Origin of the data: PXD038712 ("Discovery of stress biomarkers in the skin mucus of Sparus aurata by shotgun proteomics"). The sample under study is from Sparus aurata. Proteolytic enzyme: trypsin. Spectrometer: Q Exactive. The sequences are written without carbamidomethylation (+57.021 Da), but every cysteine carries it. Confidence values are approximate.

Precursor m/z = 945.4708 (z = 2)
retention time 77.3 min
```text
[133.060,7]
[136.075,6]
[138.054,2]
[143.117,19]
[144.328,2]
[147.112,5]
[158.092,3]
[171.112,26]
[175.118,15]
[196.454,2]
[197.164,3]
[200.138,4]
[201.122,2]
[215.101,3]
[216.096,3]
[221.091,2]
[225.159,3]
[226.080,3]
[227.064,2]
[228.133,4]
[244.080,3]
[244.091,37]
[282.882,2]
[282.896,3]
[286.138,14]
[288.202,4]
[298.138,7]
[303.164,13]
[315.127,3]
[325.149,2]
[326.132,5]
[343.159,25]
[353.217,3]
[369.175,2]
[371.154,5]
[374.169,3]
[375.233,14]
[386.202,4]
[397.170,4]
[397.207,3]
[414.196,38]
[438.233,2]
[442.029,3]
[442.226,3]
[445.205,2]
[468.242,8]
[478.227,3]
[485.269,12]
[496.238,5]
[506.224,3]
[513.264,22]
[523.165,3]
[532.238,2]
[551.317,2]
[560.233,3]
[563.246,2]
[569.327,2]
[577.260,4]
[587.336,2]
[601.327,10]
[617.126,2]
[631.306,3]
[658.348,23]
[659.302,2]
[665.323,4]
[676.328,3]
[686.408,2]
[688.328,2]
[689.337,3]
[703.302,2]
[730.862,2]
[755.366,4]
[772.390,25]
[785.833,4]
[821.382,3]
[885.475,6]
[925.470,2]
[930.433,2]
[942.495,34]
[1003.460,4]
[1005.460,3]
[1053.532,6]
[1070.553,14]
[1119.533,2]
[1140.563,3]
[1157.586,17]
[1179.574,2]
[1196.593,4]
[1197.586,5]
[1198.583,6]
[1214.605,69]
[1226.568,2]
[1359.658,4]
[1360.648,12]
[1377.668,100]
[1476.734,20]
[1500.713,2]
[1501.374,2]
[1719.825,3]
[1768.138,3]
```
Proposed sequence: AVDQVYGSQGLNGPESLR (very strong, 99%)
PTMs: none; Formula: C80H128N24O29; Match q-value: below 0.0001; Protein: Dynactin subunit 1 (DCTN1, A0A671VQY2); Residues: 874-891; Organism: Sparus aurata; Order not shown by the fragments: A1-V2, P14-E15
Peak annotations: Y immonium = 136.075; a2 = 143.117; y1-NH3 = 158.092; b2 = 171.112; y1 = 175.118; internal QV-CO = 200.138; internal SL = 201.122; internal VD = 215.101; internal SQ = 216.096; internal YG = 221.091; internal QV = 228.133; internal DQ = 244.091; b3 = 286.138; y2 = 288.202; internal VDQ = 343.159; internal GPES = 371.154; y3 = 375.233; a4 = 386.202; b4-NH3 = 397.170; b4 = 414.196; internal VDQV = 442.226; a5 = 485.269; b5-NH3 = 496.238; internal DQVY = 506.224; b5 = 513.264; y5 = 601.327; y6 = 658.348; b6-NH3 = 659.302; b6 = 676.328; y13++ = 689.337; y7-NH3 = 755.366; y7 = 772.390; y8 = 885.475; y9-NH3 = 925.470; b9-H2O = 930.433; y9 = 942.495; b10 = 1005.460; y10-NH3 = 1053.532; y10 = 1070.553; y11-NH3 = 1140.563; y11 = 1157.586; y12-H2O = 1196.593; y12-NH3 = 1197.586; y12-NH3 M+1 = 1198.583; y12 = 1214.605; y13-H2O = 1359.658; y13-NH3 = 1360.648; y13 = 1377.668; y14 = 1476.734; y16 = 1719.825